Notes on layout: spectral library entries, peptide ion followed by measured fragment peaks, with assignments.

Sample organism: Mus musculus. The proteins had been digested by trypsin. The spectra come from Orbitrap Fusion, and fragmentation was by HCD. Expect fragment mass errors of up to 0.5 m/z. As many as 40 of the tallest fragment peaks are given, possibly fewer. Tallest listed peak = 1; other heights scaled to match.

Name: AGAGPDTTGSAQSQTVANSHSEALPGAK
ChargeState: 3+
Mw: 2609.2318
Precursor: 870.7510
moz: [372.3,970.7,785.7,1021.2,865.1,804.7,798.7,1177.8,779.6,1071.7,942.2,898.7,1181.7,862.8,971.5,1129.3,1110.7,772.5,799.5,591.6,909.6,257.1,129.1,996.5,270.1,1182.6,552.3,1111.7,961.8,373.2,784.2,1022.0,469.3,499.3,1280.7,155.0,213.2,1012.5,570.3,147.2]
abundance: [1.000,0.930,0.898,0.735,0.648,0.595,0.571,0.470,0.399,0.389,0.329,0.311,0.306,0.248,0.216,0.211,0.186,0.181,0.179,0.178,0.165,0.157,0.157,0.154,0.151,0.148,0.146,0.145,0.145,0.141,0.137,0.129,0.121,0.116,0.116,0.113,0.113,0.111,0.105,0.099]
label: ["y4","y20^2","y24^3","y21^2","precursor-H2O^3","y25^3",null,"y24^2",null,"y22^2","y19^2","y18^2","y12","y17^2",null,"y23^2","y11","y8",null,"y12^2","y9","b4","b2 or y1-H2O","y10",null,"y12 iso1","b7-H2O","y11 iso1","y20-H2O^2","y4 iso1",null,null,"b6",null,"y13",null,null,null,"b7","y1"]
Match confidence: almost certain, 99%

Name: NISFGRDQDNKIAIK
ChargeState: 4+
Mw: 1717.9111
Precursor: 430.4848
moz: [129.1,200.2,207.2,147.2,498.4,629.6,360.0,130.1,344.0,136.1,572.4,444.3,361.0,420.0,155.1,359.1,331.3,469.3,342.1,500.3,183.2,573.4,201.2,209.0,806.4,260.2,703.5,617.5,281.2,534.4,616.6,501.4,612.6,594.5,662.4,630.4,746.6,807.4,702.7,719.3]
abundance: [1.000,0.891,0.653,0.571,0.539,0.505,0.482,0.449,0.430,0.385,0.352,0.326,0.318,0.301,0.295,0.293,0.289,0.280,0.280,0.271,0.252,0.231,0.231,0.224,0.223,0.207,0.201,0.182,0.175,0.159,0.153,0.152,0.151,0.149,0.139,0.138,0.135,0.113,0.111,0.095]
label: ["y1-H2O","a2",null,"y1","y13^3","y11^2",null,null,"y6^2",null,"y5","y4",null,null,null,null,"y3","y12^3",null,null,null,null,null,null,null,"y2",null,null,null,null,null,null,null,null,null,null,"y13^2",null,"y12^2",null]
Match confidence: almost certain, 99%

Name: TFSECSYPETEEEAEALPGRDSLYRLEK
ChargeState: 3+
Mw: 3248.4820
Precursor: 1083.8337
moz: [1216.9,1217.7,221.2,1298.4,1341.9,1393.4,1051.8,1152.8,1337.0,1207.9,249.1,1103.8,988.7,1295.4,1337.8,1342.7,667.6,320.2,1299.2,924.3,844.7,782.3,767.5,1143.9,1077.9,1034.7,349.2,929.0,1168.4,908.6,866.0,1501.5,217.1,336.1,800.3,1052.9,811.7,1394.2,447.2,619.1]
abundance: [1.000,0.209,0.184,0.144,0.135,0.116,0.104,0.084,0.083,0.067,0.067,0.060,0.056,0.053,0.046,0.042,0.041,0.034,0.034,0.033,0.033,0.032,0.031,0.030,0.030,0.028,0.028,0.028,0.028,0.027,0.027,0.027,0.027,0.026,0.026,0.026,0.024,0.024,0.022,0.021]
label: ["y21^2",null,"a2","y22^2","y23^2","y24^2",null,null,null,null,"b2","y19^2","y17^2",null,null,null,"y11^2",null,null,"y16^2",null,null,null,null,"precursor-H2O^3",null,null,null,"y20^2","y7","y22^3","y26^2",null,"b3","b7-H2O",null,"y21^3",null,"b4-H2O","y10^2"]
Match confidence: almost certain, 99%

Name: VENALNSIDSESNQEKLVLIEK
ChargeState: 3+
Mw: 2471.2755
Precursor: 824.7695
moz: [973.8,916.7,1030.3,974.6,1122.9,201.1,343.2,873.2,229.2,817.1,816.3,964.7,1065.8,502.4,414.2,917.6,912.7,129.1,628.4,315.1,299.2,1031.3,761.4,1045.6,818.6,758.8,389.3,136.1,1123.7,276.1,1066.7,258.1,175.1,386.2,147.1,1021.7,186.1,792.6,482.3,244.1]
abundance: [1.000,0.606,0.601,0.546,0.513,0.425,0.403,0.389,0.369,0.339,0.313,0.299,0.284,0.257,0.250,0.249,0.241,0.232,0.226,0.221,0.218,0.213,0.210,0.206,0.200,0.197,0.196,0.181,0.176,0.170,0.157,0.155,0.151,0.145,0.143,0.143,0.138,0.133,0.132,0.127]
label: ["y17^2","y16^2","y18^2",null,"y20^2","a2","b3","y15^2","b2",null,"b15^2 or y14^2","y17-H2O^2","y19^2","y4","b4",null,null,"y1-H2O",null,"a3",null,null,null,null,null,"y13^2","y3",null,null,"y2",null,"y2-H2O",null,"a4","y1",null,null,null,null,null]
Match confidence: almost certain, 99%